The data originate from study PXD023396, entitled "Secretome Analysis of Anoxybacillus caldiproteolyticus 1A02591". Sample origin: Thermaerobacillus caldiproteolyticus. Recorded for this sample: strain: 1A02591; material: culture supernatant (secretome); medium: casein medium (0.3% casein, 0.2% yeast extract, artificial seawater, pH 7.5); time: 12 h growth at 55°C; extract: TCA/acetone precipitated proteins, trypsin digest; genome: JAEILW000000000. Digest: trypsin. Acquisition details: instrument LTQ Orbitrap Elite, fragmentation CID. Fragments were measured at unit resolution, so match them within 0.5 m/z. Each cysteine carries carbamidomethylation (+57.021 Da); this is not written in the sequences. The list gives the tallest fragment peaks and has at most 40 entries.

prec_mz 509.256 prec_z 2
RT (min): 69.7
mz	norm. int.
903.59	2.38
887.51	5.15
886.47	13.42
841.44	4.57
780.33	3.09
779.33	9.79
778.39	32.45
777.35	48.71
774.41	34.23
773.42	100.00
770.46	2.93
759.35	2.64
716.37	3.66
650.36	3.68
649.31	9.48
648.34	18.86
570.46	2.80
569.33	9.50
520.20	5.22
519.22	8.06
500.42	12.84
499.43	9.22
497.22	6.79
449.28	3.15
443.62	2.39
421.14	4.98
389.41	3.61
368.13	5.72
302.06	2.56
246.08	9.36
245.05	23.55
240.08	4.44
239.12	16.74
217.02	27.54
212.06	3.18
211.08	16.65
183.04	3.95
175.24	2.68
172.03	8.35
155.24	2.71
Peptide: MLGFTGTYK
Probability: 0.95
Theoretical neutral mass: 1016.5001 Da | Cleavages seen: 4 of 8 | Protein match: Purine nucleoside phosphorylase DeoD-type (deoD, A0A7V9Z7B6) | Protein's organism: Thermaerobacillus caldiproteolyticus
Fragment annotation: y7 at 773.42, y7 13C at 774.41, a2 at 217.02, b2 at 245.05, y8 at 886.47, precursor-18^2+ at 500.42, y5 at 569.33, y8 13C at 887.51, y6 at 716.37, b4 at 449.28, y5 13C at 570.46, b3 at 302.06